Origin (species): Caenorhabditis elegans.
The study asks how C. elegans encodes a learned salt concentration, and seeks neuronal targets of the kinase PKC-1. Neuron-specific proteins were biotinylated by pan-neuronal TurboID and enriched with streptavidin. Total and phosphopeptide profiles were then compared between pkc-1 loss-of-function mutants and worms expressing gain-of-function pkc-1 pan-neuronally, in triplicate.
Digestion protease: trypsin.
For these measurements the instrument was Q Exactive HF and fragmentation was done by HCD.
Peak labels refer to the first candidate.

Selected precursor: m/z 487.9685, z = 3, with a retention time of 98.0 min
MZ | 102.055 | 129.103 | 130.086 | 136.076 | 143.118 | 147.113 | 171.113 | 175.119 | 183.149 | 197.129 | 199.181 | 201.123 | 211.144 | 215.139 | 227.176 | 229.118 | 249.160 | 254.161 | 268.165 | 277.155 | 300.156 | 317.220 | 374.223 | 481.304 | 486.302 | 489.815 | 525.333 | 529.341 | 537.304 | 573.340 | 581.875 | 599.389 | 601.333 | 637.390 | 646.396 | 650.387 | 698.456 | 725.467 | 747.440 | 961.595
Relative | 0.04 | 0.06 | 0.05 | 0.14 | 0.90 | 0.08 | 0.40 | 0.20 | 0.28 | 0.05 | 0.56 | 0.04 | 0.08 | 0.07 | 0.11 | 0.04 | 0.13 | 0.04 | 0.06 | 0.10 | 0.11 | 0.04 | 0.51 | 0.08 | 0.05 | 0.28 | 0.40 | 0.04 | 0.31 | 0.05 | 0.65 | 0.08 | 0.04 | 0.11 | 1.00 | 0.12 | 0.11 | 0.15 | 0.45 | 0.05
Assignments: 102.055: immonium E | 143.118: a2 | 171.113: b2 | 175.119: y1 | 197.129: int PV | 199.181: int LL-CO | 201.123: int VE-CO | 227.176: int LL | 229.118: int VE | 254.161: int PR | 268.165: int PVA | 300.156: b3 | 481.304: y9-NH3^2 | 489.815: y9^2 | 525.333: y10^2 | 529.341: y5 | 581.875: y11^2 | 637.390: y12-H2O^2 | 646.396: y12^2 | 725.467: y7 | 961.595: y9-NH3
First choice: AVEIAPRPVAGLLR (99%)
Molecular formula: C66H116N20O17 | Calculated mass: 1460.8827 Da | Error: +0.6 ppm | Intensity explained: 66% | Bonds covered: 7 of 13 | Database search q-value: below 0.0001 | Organism: Caenorhabditis elegans | Order taken from the database: A1-V2, P6-R7, P8-V9, A10-L13